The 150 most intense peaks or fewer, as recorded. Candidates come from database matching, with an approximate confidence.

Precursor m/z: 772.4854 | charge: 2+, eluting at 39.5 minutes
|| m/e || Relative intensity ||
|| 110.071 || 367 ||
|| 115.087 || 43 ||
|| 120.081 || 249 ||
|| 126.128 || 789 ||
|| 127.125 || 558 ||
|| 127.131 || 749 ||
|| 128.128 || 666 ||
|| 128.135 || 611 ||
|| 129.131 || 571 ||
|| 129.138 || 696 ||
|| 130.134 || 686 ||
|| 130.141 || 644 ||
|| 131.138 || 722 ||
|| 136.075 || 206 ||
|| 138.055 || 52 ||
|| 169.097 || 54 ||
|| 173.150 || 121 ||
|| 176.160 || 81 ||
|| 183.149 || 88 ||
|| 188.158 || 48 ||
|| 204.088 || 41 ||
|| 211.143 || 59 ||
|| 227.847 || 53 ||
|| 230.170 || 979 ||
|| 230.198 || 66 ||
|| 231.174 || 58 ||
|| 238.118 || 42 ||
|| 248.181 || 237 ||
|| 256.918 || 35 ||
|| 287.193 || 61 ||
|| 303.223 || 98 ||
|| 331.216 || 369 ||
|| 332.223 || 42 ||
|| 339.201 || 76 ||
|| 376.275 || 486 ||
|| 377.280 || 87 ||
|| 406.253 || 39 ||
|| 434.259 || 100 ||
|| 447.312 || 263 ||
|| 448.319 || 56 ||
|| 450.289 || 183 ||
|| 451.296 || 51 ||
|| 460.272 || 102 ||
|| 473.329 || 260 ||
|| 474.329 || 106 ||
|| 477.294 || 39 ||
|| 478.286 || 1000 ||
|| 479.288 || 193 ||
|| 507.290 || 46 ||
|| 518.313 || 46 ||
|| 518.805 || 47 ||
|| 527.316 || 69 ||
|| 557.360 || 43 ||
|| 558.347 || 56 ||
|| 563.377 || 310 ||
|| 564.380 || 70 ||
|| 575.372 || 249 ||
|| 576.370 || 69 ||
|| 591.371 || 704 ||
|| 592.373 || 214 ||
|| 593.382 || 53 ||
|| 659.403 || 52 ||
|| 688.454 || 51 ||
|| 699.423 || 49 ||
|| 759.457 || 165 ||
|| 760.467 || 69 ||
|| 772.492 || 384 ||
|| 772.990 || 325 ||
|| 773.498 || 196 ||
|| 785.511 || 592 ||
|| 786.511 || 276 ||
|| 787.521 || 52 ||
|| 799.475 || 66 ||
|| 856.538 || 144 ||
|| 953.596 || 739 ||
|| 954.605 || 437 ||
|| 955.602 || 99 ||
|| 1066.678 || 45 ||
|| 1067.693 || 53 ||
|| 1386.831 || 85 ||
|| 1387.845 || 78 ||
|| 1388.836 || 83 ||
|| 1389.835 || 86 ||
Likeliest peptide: (tmt)-TFIPAPIQAK(tmt)
Conf.: secure
Modifications: a TMT 6/10/11-plex tag on the N-terminus and a TMT 6/10/11-plex tag on K10
Formula: C68[13C]8H124N14[15N]2O17
Calculated monoisotopic mass: 1542.9539 Da
Precursor mass error: +1.5 ppm
Intensity explained: 81%
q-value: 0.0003
Protein: Angiotensinogen (AGT, P01019)
Protein's organism: Homo sapiens
Specificity: one end was not made by the enzyme
Interpreted peaks:
b2: 478.286
cleaved tag: 230.170
reporter ion: 126.128
reporter ion: 127.131
y7: 953.596
reporter ion: 131.138
b3: 591.371
reporter ion: 129.138
reporter ion: 130.134
reporter ion: 128.128
reporter ion: 130.141
reporter ion: 128.135
y5: 785.511
reporter ion: 129.131
reporter ion: 127.125
y1: 376.275
y7 iso1: 954.605
b1: 331.216
a3: 563.377
y5 iso1: 786.511
y2: 447.312
immonium F: 120.081
y3: 575.372
b3 iso1: 592.373
b2 iso1: 479.288
a2: 450.289
b5: 759.457
y6: 856.538
b2-H2O: 460.272
y7 iso2: 955.602
a1: 303.223
int. IP-CO: 183.149
y1 iso1: 377.280
int. PIQ: 339.201
a3 iso1: 564.380
b5 iso1: 760.467
int. IP: 211.143
cleaved tag iso1: 231.174
y3-NH3: 558.347
y2 iso1: 448.319
int. PA: 169.097
b3 iso2: 593.382
y5 iso2: 787.521
a2 iso1: 451.296
y4: 688.454
int. PAPIQ: 507.290
y8: 1066.678
y3-H2O: 557.360
b1 iso1: 332.223

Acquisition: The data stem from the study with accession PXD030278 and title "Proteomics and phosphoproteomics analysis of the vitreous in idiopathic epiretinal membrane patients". The specimen is from Homo sapiens. Sample conditions: material: vitreous humor. The proteins underwent trypsin digestion. Tandem mass spectra were obtained on Orbitrap Exploris 480 by means of HCD fragmentation.